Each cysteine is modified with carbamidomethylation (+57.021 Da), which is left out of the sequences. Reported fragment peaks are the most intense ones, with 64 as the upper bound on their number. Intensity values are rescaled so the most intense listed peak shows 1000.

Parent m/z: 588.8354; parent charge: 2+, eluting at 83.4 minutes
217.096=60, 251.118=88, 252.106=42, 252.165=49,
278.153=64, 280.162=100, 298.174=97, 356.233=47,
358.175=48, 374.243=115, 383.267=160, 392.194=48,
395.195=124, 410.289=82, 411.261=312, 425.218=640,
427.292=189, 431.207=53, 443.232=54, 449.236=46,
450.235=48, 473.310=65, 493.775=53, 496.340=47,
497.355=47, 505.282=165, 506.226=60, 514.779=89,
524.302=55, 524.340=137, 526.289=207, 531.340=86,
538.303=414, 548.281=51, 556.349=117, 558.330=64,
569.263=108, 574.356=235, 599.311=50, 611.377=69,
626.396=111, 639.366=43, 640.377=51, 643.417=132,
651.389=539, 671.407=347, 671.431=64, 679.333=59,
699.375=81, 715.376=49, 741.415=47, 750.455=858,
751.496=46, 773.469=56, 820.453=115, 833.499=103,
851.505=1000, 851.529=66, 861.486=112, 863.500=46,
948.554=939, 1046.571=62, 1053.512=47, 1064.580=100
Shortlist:
#1 IDPTVLIFMK 0.99
Error: -5.2 ppm; Explained intensity: 66%; Neutral mass: 1175.656 Da
What each peak is:
851.505	y_7
948.554	y_8
750.455	y_6
425.218	y_3
651.389	y_5
538.303	y_4
671.407	internal-PTVLIF
411.261	internal-PTVL
526.289	b_5
427.292	internal-TVLI
505.282	internal-LIFM
524.340	internal-PTVLI
374.243	internal-LIF
833.499	y_7-H2O
298.174	a_3
611.377	a_6
473.310	internal-VLIF
278.153	y_2
1046.571	y_9-NH3
639.366	b_6

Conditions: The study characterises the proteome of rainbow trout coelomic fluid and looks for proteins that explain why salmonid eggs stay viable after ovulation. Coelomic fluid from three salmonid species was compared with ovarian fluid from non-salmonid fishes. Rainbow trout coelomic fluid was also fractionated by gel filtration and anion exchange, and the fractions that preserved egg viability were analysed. Whole fluids stacked on NuPAGE gel and in-gel trypsin digested; HPLC fractions digested in solution. nanoLC on Aurora C18 column with 120 min (fluids) or 40 min (fractions) gradient, timsTOF Pro PASEF DDA. Protease for the digest: trypsin. Recorded on timsTOF Pro.